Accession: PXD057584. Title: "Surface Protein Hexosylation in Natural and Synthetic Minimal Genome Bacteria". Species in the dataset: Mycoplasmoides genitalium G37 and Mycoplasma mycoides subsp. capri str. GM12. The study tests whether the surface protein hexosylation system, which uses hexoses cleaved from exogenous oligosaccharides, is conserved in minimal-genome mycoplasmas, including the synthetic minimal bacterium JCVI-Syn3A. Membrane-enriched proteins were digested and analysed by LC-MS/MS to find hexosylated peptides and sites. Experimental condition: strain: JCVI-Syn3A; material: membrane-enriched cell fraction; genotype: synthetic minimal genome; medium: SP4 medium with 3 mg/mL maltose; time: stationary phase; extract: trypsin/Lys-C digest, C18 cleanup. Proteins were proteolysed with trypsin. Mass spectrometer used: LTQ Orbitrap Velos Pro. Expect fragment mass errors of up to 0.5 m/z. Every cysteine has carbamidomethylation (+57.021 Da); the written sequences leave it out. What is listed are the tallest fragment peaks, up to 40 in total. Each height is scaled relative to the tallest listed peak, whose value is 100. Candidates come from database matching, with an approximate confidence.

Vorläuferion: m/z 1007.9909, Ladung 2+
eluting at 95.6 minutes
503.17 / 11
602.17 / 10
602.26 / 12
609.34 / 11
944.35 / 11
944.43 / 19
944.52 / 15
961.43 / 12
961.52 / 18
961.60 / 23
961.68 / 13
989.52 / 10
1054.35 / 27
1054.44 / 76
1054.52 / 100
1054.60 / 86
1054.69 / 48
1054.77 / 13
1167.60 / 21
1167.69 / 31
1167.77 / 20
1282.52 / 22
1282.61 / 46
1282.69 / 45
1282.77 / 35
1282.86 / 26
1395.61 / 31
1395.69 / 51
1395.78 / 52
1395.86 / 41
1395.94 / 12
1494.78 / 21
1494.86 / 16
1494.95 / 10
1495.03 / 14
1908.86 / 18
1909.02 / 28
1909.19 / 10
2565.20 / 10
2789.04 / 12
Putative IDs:
1. ENNYVLDIN[Deamidated]GTTAYLWK 85%
Modified residues: deamidation on N9; Chemical formula: C92H135N21O30; Monoisotopic mass: 2013.9684 Da; Cleavages seen: 6 of 16; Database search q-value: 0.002; Neutral mass: 2013.967 Da; Order not fixed by the main ion series: E1-Y4, N9-A13, Y14-K17
Fragment annotation: y4 = 609.34, y9 = 1054.52, y10 = 1167.69, y11 = 1282.61, y12 = 1395.78, y13 = 1494.78, b8 = 961.60, b4-H2O = 503.17, b5-H2O = 602.26, b8-NH3 = 944.43